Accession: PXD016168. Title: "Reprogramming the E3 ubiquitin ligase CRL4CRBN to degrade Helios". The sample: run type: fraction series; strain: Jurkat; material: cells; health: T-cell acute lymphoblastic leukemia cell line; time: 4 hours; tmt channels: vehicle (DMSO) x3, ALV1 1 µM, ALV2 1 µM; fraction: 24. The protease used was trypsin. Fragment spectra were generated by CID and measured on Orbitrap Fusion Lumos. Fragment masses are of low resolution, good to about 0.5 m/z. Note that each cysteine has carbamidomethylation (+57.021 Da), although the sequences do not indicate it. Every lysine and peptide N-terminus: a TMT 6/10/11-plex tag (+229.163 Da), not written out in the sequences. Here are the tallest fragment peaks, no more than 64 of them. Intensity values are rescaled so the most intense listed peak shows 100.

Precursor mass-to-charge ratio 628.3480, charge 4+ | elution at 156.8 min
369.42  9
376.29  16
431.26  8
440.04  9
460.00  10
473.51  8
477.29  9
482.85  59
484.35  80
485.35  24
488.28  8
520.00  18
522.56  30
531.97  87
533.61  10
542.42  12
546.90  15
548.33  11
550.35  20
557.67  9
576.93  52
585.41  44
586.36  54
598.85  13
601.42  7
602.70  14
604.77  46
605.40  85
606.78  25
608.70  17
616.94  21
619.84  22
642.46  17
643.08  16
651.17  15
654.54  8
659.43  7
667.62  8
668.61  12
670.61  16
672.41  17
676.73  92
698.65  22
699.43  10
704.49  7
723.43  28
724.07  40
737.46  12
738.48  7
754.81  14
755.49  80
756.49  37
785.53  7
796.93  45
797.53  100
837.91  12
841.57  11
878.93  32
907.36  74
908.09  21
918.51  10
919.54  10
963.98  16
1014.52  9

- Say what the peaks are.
  y4 (484.35), y5 +T (585.41), y6 +L (698.65), y7 +G (755.49), y8 +Y (918.51), y8++ (460.00), b11++ (659.43), b12++ +Q (723.43), b12+++ (482.85), b13++ +F (796.93), b13+++ (531.97), b15++ +YG (907.36), b15+++ (605.40), b17+++ +LT (676.73), b14+++ or y15+++ (586.36), y15++ or b14++ (878.93), y4 iso1 (485.35), y7 iso1 (756.49)

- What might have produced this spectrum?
  GVHGSSLLHEAQFYGLTPLVR (almost certain)

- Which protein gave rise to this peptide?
  SH3KBP1-binding protein 1 (SHKBP1, Q8TBC3), residues 88 to 108.

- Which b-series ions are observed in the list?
  b11, b12, b13, b15 and b17.

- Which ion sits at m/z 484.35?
  Peak m/z 484.35 -> y4: the last 4 residues (PLVR), charge 1+.

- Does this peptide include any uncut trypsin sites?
  Zero missed sites.